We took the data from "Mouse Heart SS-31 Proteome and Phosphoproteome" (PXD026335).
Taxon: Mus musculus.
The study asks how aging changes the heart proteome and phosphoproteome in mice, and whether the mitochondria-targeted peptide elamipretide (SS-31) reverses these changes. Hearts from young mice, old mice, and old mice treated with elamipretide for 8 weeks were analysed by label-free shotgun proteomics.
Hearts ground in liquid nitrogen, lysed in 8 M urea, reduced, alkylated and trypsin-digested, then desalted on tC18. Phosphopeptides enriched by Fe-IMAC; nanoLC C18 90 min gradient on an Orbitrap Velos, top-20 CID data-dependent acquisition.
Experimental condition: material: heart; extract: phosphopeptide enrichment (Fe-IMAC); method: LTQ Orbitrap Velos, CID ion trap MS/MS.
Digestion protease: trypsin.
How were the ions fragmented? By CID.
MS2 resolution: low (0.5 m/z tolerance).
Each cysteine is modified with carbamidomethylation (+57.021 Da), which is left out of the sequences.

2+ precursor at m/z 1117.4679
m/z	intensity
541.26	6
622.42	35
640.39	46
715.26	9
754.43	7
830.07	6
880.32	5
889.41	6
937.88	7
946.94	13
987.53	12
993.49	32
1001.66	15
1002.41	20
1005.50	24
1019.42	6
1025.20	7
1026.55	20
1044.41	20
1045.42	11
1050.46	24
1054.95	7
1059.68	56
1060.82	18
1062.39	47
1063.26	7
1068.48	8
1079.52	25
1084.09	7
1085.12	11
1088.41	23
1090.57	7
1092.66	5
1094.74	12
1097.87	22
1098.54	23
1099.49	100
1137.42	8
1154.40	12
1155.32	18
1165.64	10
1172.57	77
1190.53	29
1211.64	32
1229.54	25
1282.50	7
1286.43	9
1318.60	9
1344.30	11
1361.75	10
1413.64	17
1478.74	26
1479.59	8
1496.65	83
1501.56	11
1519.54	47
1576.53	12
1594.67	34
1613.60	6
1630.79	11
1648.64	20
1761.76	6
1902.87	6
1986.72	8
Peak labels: 640.39 y6; 1005.50 y9 +PST(ph); 1062.39 y10 +G; 1190.53 y11 +Q; 1318.60 y12 +Q; 1519.54 y15 +GGS; 1648.64 y16 +E; 1761.76 y17 +L; 715.26 b7; 1172.57 b12; 1229.54 b13 +G; 1413.64 b15 +PS; 1594.67 b16 +T(ph); 1902.87 b19 +PPN; 1092.66 y11-H3PO4; 1501.56 y15-H2O; 754.43 b8-H2O; 1026.55 b11-H2O; 1211.64 b13-H2O; 1496.65 b16-H3PO4; 1044.41 b11 or y10-H2O; 1063.26 y10 isotope
Plausible peptides:
1. VDGSNLEGGSQQGPST(ph)PPNTPD - highly likely
2. VDGSNLEGGSQQGPS(ph)TPPNTPD - less likely
The site of the modification is ambiguous.
Modifications: phosphorylation on T16
Theoretical neutral mass: 2232.9172 Da
Intensity explained: 46%
Cleavages seen: 10 of 21
Source protein: Myozenin-2 (Myoz2, Q9JJW5)
Peptide ends: one end was not made by the enzyme